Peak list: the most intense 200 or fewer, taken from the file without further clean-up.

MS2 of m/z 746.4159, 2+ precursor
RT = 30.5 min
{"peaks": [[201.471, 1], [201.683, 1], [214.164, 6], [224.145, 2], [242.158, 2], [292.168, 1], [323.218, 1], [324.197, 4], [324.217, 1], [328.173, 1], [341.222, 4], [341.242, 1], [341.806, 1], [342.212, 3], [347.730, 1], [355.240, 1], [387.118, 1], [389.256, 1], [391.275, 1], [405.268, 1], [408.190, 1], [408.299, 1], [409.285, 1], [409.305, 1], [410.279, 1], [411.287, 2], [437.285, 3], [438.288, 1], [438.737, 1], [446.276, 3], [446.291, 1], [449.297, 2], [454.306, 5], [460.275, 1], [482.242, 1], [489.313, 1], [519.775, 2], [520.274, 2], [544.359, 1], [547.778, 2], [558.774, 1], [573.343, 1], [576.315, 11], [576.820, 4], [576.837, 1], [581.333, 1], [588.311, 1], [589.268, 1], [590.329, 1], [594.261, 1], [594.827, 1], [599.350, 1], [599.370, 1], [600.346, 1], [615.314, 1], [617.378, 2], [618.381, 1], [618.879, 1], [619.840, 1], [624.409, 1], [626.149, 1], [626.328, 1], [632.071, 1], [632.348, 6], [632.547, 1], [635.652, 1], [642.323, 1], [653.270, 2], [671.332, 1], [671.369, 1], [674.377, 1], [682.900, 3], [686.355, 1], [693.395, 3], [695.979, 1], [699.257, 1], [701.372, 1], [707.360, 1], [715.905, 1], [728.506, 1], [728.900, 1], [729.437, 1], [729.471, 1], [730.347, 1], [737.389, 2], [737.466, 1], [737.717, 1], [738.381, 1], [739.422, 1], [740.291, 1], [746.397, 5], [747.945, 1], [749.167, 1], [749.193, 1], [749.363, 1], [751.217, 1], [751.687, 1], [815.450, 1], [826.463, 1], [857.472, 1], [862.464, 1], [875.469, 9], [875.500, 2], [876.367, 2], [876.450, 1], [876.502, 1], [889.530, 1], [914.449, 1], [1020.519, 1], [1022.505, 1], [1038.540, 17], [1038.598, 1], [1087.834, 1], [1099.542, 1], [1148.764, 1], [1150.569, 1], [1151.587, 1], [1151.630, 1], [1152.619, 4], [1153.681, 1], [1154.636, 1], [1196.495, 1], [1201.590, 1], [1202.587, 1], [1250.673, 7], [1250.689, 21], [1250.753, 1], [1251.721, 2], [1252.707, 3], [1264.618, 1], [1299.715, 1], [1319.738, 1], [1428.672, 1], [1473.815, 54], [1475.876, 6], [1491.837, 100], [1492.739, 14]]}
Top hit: QIVLYKDGEGTLR
Conf.: 0.99
Close rivals: none in contention
Calculated monoisotopic mass: 1490.8093 Da
Precursor mass error: +5.3 ppm
Bond coverage: 7 of 12
Neutral mass: 1490.817 Da
Stretches of unproven order: Q1-I2, K6-D7, G8-E9, T11-R13
What each peak is: b2-H2O at 224.145, b3-NH3 at 324.197, b3 at 341.222, y3 at 389.256, b4-NH3 at 437.285, b4-NH3 isotope at 438.288, y4 at 446.276, b4 at 454.306, internal-IVLY at 489.313, y9(2+) at 519.775, y9(2+) isotope at 520.274, y10(2+) at 576.315, y10(2+) isotope at 576.820, b5-H2O at 599.350, y6-NH3 at 615.314, b5 at 617.378, b5 isotope at 618.381, y6 at 632.348, y7-NH3 at 730.347, y8-H2O at 857.472, y8 at 875.469, y9-H2O at 1020.519, y9 at 1038.540, y10 at 1151.630, y11 at 1250.673, b12-H2O at 1299.715, prec at 1491.837

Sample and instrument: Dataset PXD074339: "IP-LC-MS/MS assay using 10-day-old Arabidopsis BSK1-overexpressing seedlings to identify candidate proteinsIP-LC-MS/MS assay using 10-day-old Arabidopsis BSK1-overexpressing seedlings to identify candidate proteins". The analysed material came from Arabidopsis thaliana. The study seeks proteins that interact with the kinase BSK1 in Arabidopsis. Sample conditions: material: seedlings; time: 10 days; extract: anti-GFP immunoprecipitation. Enzyme used for proteolysis: trypsin. The measurements used timsTOF Pro as the mass spectrometer and CID for fragmentation.